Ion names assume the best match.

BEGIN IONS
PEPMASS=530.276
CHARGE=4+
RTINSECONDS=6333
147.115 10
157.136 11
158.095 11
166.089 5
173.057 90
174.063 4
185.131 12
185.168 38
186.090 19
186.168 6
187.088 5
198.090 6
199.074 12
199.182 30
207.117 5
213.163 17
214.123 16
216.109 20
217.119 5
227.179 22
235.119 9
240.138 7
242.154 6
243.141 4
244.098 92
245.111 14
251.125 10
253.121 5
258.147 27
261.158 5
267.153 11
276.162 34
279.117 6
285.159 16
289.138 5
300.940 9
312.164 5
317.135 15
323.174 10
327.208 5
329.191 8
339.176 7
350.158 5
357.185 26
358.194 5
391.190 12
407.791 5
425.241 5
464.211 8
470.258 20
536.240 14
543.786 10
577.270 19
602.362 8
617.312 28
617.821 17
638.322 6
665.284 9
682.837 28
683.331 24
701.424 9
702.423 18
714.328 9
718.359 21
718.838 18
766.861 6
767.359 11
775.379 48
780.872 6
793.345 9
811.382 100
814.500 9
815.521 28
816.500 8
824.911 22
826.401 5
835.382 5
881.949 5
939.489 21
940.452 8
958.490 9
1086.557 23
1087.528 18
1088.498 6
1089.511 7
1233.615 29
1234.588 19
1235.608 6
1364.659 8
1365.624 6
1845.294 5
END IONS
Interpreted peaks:
y1	147.115
y2	276.162
y3	391.190
y4	577.270
y4^2+	289.138
y5	714.328
y6	811.382
y7	939.489
y8	1086.557
y8^2+	543.786
y9	1233.615
y9^2+	617.312
y10	1364.659
y10^2+	682.837
y11^2+	718.359
y12^2+	775.379
y13^2+	824.911
b2	173.057
b3	244.098
b4	357.185
b5	470.258
y2-H2O	258.147
y3-H2O^2+	187.088
y12-NH3^2+	766.861
b4-H2O	339.176
int GAL	242.154
int VNA	285.159
int LVN	327.208
int AMF	350.158
b2 isotope	174.063
y12-NH3^2+ isotope	767.359
Ranked matches:
- DGALLVNAMFFKPHWDEK	99%
Modified residues: none
Chemical formula: C99H144N24O26S
Share of listed intensity explained: 53%
Cleavages seen: 16 of 17
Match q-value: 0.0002
Taxon: Homo sapiens
Order taken from the database: D1-G2

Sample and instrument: Organism of origin: Homo sapiens. Sample conditions: strain: HK-2; material: cells. Digestion protease: trypsin. Acquisition: HCD on Q Exactive.